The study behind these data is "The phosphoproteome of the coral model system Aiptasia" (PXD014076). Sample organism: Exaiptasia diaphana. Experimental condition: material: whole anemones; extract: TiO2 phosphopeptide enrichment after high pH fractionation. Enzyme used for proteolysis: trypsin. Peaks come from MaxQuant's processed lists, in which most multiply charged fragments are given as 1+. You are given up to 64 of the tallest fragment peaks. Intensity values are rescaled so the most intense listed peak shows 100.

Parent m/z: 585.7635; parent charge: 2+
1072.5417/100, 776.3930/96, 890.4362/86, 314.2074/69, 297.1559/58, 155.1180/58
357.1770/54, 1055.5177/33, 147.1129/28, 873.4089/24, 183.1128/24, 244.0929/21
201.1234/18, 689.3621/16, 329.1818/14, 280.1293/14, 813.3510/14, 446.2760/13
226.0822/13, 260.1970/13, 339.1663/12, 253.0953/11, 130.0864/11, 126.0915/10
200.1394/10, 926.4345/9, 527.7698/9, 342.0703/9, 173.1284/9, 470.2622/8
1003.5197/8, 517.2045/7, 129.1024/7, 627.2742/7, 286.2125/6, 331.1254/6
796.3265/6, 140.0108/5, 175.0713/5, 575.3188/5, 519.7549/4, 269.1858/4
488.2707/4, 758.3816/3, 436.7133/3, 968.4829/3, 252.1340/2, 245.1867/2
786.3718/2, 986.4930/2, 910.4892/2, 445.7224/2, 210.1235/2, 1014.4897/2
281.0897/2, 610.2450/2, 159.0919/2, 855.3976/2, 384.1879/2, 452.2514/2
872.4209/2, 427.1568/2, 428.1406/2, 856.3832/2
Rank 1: S(+79.97)LNSNEWIK
Probability: 0.99
Not ruled out: none close
Chemical formula: C48H76N13O19P
Precursor mass error: +0.5 ppm
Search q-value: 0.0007
Residues the ladder does not order: none
Interpreted peaks:
1072.5417/100 [?], 776.3930/96 [y6], 890.4362/86 [y7], 314.2074/69 [?], 297.1559/58 [b3-H3PO4], 155.1180/58 [?]
357.1770/54 [?], 1055.5177/33 [?], 147.1129/28 [y1], 873.4089/24 [y7-NH3], 183.1128/24 [b2-H3PO4], 244.0929/21 [int. NE]
201.1234/18 [?], 689.3621/16 [y5], 329.1818/14 [?], 280.1293/14 [?], 813.3510/14 [b7-H3PO4], 446.2760/13 [y3]
226.0822/13 [int. NE-H2O], 260.1970/13 [y2], 339.1663/12 [?], 253.0953/11 [a2], 130.0864/11 [y1-NH3], 126.0915/10 [?]
200.1394/10 [?], 926.4345/9 [b8-H3PO4], 527.7698/9 [?], 342.0703/9 [?], 173.1284/9 [?], 470.2622/8 [?]
1003.5197/8 [y8], 517.2045/7 [int. SNEW], 129.1024/7 [y1-H2O], 627.2742/7 [b6-H3PO4], 286.2125/6 [?], 331.1254/6 [int. SNE]
796.3265/6 [?], 140.0108/5 [a1], 175.0713/5 [?], 575.3188/5 [y4], 519.7549/4 [?], 269.1858/4 [?]
488.2707/4 [?], 758.3816/3 [y6-H2O], 436.7133/3 [y7-H2O++], 968.4829/3 [?], 252.1340/2 [?], 245.1867/2 [?]
786.3718/2 [?], 986.4930/2 [y8-NH3], 910.4892/2 [?], 445.7224/2 [y7++], 210.1235/2 [?], 1014.4897/2 [?]
281.0897/2 [b2], 610.2450/2 [?], 159.0919/2 [W immonium], 855.3976/2 [?], 384.1879/2 [b4-H3PO4], 452.2514/2 [?]
872.4209/2 [y7-H2O], 427.1568/2 [?], 428.1406/2 [?], 856.3832/2 [?]